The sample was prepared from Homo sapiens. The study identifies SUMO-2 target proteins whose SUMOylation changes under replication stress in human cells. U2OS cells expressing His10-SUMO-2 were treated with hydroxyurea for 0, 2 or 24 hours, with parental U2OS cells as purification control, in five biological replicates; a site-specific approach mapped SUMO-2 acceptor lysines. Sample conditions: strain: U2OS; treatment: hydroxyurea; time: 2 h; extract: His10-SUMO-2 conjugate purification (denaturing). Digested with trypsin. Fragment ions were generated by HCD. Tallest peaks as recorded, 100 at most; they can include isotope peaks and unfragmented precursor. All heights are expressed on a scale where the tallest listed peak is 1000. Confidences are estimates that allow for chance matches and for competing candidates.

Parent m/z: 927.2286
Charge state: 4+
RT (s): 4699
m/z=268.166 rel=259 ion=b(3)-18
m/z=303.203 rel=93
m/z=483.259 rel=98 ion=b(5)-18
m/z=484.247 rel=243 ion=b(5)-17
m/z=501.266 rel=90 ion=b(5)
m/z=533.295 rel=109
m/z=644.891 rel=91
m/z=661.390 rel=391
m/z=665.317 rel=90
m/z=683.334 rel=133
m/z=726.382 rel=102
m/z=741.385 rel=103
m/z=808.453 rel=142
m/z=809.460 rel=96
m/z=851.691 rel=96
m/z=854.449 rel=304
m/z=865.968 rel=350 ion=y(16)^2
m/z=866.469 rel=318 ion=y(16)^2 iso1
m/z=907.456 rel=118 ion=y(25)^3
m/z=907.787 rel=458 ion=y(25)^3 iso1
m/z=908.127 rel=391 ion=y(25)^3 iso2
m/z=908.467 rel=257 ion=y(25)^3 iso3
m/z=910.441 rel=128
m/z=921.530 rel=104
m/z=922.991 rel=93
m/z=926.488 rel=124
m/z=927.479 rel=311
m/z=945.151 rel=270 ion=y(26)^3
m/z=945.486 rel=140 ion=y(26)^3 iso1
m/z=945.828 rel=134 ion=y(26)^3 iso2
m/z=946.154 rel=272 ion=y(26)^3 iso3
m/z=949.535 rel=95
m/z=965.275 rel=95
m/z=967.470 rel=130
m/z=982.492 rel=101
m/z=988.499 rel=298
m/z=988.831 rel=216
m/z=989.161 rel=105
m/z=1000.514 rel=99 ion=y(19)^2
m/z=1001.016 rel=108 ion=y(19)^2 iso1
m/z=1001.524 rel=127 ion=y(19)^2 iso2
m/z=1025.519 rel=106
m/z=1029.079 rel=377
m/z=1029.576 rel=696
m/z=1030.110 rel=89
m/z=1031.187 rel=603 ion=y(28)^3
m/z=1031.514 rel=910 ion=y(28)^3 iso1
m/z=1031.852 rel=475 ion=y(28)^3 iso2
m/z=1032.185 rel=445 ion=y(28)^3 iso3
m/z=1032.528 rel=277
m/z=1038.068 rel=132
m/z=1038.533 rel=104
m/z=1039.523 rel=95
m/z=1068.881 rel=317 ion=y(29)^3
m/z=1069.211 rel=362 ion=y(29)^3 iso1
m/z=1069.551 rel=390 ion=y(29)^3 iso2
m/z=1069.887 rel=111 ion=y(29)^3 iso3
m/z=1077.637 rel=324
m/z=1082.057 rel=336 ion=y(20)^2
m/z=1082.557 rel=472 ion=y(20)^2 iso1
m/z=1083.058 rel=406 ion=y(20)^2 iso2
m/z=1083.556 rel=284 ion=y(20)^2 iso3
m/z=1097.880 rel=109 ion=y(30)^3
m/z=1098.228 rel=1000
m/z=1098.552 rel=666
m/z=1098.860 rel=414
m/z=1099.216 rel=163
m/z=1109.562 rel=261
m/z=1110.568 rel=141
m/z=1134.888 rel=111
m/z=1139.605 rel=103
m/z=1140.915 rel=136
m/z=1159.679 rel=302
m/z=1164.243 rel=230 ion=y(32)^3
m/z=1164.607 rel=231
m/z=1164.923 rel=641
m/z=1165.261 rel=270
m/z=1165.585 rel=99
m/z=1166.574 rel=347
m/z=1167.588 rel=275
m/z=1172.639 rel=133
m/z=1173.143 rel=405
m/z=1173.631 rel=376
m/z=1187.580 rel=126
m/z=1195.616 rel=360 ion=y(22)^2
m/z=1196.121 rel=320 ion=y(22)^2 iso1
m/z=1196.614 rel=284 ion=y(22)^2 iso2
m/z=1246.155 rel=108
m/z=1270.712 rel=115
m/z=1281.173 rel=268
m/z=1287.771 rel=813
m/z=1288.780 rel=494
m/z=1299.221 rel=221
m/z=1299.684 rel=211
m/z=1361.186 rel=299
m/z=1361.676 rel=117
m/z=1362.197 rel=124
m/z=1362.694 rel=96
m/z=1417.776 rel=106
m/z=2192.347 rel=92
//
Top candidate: ITAQSIEELC[Carbamidomethyl]AVNLYGPDAQVDRSRLAAVVSAC[Carbamidomethyl]K picked at isotope +1
Reliability: high
Molecular formula: C157H262N46O53S2
Calculated monoisotopic mass: 3703.8662 Da
Backbone bonds with an ion: 10 of 33
Precursor neutral mass: 3704.885 Da (M+1 peak)